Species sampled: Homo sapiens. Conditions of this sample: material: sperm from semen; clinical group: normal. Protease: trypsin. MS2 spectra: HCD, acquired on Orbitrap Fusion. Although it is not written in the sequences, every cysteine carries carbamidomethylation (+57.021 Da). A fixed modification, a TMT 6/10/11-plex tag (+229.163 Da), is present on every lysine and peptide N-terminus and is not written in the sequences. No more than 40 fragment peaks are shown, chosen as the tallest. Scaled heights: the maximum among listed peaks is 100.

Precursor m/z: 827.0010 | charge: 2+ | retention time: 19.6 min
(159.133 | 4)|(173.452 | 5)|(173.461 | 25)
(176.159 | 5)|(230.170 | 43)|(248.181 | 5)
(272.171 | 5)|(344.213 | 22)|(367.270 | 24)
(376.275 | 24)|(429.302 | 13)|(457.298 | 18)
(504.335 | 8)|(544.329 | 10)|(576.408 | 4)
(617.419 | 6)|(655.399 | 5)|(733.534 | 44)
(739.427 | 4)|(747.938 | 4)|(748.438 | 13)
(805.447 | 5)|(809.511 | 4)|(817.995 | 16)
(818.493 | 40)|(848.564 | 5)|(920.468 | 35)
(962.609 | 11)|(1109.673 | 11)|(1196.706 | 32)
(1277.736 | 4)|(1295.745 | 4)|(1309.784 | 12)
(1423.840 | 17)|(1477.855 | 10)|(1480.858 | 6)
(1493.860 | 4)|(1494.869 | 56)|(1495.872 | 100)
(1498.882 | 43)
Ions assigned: y1 376.275, y2 733.534, y3 848.564, y4 962.609, y5 1109.673, y6 1196.706, y7 1309.784, y7 2+ 655.399, b1 344.213, b2 457.298, b3 544.329, b5 805.447, b6 920.468, b7 1277.736, a2 429.302, precursor-H2O 2+ 817.995, precursor-NH3 2+ 818.493, whole tag 230.170
Rank 1: NISFNDKK, probability 0.99
Mods: only the fixed ones; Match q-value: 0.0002; Measured neutral mass: 1651.987 Da; Residues whose order the peaks leave open: none